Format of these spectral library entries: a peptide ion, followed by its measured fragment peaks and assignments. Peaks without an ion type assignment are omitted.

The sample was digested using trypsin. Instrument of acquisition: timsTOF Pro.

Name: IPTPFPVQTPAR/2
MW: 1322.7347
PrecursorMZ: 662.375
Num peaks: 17
199.106 3 int. PT
312.191 3 b_3
343.207 2 y_3
548.311 2 y_10-H2O++
557.303 7 y_10++
557.808 8 y_10++ M+1
572.317 8 y_5
605.829 11 y_11++
653.366 3 b_6
751.404 2 y_7-NH3
768.435 100 y_7
915.509 12 y_8
995.522 4 y_9-NH3
1012.557 81 y_9
1095.586 9 y_10-H2O
1113.606 20 y_10
1323.741 31 p
Probability: 99%

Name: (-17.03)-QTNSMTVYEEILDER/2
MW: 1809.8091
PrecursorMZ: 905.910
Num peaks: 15
396.149 30 b_4-H2O
414.159 53 b_4
419.197 7 int. SMTV
532.268 11 y_4
628.236 100 b_6-H2O
645.359 7 y_5
646.253 36 b_6
727.302 91 b_7-H2O
774.400 32 y_6
903.440 69 y_7
908.370 7 b_8
1048.495 7 y_8-H2O
1066.503 81 y_8
1165.577 33 y_9
1266.619 23 y_10
Probability: 99%

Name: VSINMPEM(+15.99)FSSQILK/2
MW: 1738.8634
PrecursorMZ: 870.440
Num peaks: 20
260.194 4 y_2
315.165 10 int. SIN
414.232 20 b_4
527.262 5 b_5-H2O
528.249 6 b_5-NH3
545.275 16 b_5
588.366 4 y_5
675.402 6 y_6
768.376 7 y_13-H2O++
777.388 7 y_13++
822.478 7 y_7
861.926 8 p-NH3++
901.386 4 b_8-NH3
969.503 3 y_8
1098.542 5 y_9
1131.606 6 y_10-CH4SO
1195.601 100 y_10
1326.642 23 y_11
1440.675 8 y_12
1739.856 26 p
Probability: 99%